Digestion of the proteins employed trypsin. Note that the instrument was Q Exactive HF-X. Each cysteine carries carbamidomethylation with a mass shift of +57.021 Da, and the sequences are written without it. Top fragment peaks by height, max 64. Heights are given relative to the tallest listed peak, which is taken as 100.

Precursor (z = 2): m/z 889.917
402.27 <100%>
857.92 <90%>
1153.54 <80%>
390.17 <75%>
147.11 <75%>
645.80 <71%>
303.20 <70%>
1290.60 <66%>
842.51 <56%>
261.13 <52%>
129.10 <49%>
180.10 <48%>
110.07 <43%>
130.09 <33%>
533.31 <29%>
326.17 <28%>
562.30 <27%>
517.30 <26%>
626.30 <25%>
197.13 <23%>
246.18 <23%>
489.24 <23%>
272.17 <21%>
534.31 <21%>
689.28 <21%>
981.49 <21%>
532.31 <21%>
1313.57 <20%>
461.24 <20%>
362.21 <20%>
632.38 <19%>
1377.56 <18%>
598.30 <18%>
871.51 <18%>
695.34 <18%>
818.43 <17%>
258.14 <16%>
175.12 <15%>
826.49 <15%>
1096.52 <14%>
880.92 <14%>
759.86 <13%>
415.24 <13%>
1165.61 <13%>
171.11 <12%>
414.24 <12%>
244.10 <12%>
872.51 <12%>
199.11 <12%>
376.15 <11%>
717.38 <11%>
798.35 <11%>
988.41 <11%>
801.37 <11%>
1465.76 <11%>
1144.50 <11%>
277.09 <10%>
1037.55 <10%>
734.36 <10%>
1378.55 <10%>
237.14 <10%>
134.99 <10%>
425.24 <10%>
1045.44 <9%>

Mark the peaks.
110.07 = imm. H, 129.10 = y1-H2O, 130.09 = y1-NH3, 147.11 = y1, 197.13 = b2-CH4SO, 237.14 = internal VH, 246.18 = y2, 261.13 = b2, 277.09 = internal M[Oxidation]E, 303.20 = y3, 326.17 = b3-CH4SO, 376.15 = internal M[Oxidation]EV, 390.17 = b3, 402.27 = y4, 425.24 = b4-CH4SO, 461.24 = a4, 489.24 = b4, 517.30 = y5, 562.30 = b5-CH4SO, 598.30 = a5, 626.30 = b5, 645.80 = y12^2, 689.28 = b12^2, 695.34 = y13^2, 717.38 = y7, 759.86 = y14^2, 798.35 = b7, 818.43 = y8, 857.92 = parent-CH4SO^2, 880.92 = parent-H2O^2, 981.49 = y9, 1096.52 = y10, 1153.54 = y11, 1290.60 = y12, 1313.57 = b12-CH4SO, 1377.56 = b12

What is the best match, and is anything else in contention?
LM[Oxidation]EVHGDYTAEDVGVK
P(correct): 99%

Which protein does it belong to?
Small ribosomal subunit protein eS1y (RPS3AB, Q42262), residues 228 to 243; it is shared, with other genes numbering 1.

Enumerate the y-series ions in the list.
y1, y2, y3, y4, y5, y7, y8, y9, y10, y11, y12, y13 and y14.

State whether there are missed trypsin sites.
No missed sites.

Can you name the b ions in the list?
b2, b3, b4, b5, b7 and b12.